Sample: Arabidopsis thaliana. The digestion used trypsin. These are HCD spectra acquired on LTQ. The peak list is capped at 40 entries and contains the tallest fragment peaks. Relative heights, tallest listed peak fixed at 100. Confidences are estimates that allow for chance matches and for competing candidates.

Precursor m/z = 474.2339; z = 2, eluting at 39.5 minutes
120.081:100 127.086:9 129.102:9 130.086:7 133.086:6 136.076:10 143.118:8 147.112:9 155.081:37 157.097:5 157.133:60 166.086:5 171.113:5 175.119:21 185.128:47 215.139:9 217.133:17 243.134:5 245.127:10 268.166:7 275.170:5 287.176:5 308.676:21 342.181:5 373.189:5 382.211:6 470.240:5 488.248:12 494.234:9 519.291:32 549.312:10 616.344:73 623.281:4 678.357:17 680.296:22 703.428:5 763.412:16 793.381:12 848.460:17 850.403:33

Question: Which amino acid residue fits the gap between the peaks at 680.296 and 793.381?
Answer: The interval measures 113.085 and matches leucine or isoleucine (L/I), residue mass 113.084.

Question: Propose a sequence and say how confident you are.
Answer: PGLGEFGDR (99%)

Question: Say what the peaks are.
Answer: 120.081 -> immonium F, 127.086 -> a2, 155.081 -> b2, 175.119 -> y1, 268.166 -> b3, 494.234 -> y4, 623.281 -> y5, 680.296 -> y6, 793.381 -> y7, 850.403 -> y8

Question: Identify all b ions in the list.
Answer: b2 and b3.